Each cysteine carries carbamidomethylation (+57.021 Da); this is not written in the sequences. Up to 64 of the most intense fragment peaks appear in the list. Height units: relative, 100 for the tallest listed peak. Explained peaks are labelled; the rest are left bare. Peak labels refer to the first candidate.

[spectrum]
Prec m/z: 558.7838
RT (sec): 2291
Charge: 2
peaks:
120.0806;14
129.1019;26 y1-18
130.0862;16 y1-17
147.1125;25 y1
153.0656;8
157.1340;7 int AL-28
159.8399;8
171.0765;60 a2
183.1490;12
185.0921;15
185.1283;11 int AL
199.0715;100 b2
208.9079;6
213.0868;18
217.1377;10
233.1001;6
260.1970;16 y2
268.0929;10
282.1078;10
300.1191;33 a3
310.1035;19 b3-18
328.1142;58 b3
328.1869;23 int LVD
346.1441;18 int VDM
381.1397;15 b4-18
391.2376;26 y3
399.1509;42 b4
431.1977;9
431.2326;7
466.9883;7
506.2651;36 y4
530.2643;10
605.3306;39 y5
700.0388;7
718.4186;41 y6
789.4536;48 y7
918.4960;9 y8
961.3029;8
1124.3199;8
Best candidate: [Delta:H(2)C(2)]-DGEALVDMLK
Confidence: 0.85
Other contenders: anything else, 0.15
Error: -0.2 ppm; Matched intensity: 79%; Backbone bonds with an ion: 8 of 9; Observed mass: 1115.553 Da

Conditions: Proteolysis: trypsin. Mass spectrometer: Q Exactive.